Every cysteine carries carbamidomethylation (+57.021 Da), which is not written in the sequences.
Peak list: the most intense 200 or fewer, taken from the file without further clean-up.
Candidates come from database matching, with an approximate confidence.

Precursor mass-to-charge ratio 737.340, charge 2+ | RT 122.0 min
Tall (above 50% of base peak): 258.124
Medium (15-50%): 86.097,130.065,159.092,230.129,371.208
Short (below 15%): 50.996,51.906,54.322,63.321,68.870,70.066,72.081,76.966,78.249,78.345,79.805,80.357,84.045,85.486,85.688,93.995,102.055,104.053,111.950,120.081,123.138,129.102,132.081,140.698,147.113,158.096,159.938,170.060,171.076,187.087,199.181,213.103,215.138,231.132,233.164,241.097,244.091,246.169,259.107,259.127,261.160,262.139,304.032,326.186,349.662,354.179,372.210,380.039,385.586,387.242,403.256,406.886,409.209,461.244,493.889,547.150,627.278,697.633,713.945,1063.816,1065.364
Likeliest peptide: WALFDDVM(ox)AFDK, almost certain
Share of listed intensity explained: 61%; Bond coverage: 6 of 11; Taxon: Cryptococcus neoformans; Stretches of unproven order: W1-A2, F4-V7, M8-A9
Annotation: y1 = 147.113, y2 = 262.139, y3 = 409.209, y5 = 627.278, b2 = 258.124, b3 = 371.208, y1-H2O = 129.102, a2 = 230.129, int. LF-CO = 233.164, int. LF = 261.160, Imm-V = 72.081, Imm-L/I = 86.097, Imm-M = 104.053, Imm-F = 120.081, Imm-W = 159.092, a2 iso1 = 231.132, b2 iso1 = 259.127, b3 iso1 = 372.210

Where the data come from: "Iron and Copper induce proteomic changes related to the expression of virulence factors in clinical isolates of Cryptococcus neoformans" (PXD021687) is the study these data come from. This sample is of Cryptococcus neoformans VNI origin. Experimental condition: strain: clinical isolate 2807 (VNI); material: cytoplasmic protein extract of yeast cells; medium: minimal medium. The protein sample was treated with trypsin for digestion. The measurements were made on Q Exactive HF.